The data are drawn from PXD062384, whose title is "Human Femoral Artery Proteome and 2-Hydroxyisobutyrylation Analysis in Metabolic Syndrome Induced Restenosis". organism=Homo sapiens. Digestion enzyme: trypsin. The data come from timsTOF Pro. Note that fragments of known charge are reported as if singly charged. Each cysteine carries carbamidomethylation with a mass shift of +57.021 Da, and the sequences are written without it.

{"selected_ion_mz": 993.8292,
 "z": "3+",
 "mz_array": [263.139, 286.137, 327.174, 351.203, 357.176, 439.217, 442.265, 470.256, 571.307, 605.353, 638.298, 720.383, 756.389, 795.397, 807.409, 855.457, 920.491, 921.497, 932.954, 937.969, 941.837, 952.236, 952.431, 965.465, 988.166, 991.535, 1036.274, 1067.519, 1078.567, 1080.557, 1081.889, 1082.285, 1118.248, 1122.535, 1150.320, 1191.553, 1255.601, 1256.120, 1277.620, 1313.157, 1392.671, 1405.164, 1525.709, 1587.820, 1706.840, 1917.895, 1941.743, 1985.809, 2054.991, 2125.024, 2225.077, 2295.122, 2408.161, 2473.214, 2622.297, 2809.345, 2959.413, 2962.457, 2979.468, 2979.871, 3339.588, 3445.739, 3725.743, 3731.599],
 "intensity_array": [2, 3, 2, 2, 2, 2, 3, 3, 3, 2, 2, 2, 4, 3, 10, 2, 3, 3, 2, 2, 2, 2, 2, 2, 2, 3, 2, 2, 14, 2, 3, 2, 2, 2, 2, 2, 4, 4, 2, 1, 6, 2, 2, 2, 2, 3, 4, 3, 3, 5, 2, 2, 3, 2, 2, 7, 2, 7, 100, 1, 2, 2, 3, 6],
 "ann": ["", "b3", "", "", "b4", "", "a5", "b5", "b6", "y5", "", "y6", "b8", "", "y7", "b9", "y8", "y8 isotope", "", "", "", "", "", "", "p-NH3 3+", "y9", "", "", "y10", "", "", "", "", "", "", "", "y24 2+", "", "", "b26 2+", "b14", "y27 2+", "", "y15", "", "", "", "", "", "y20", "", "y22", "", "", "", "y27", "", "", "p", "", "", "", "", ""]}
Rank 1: VADALTNAVAHVDDMPN(-17.03)ALSALSDLHAHK (favoured)
Measured neutral mass: 2978.466 Da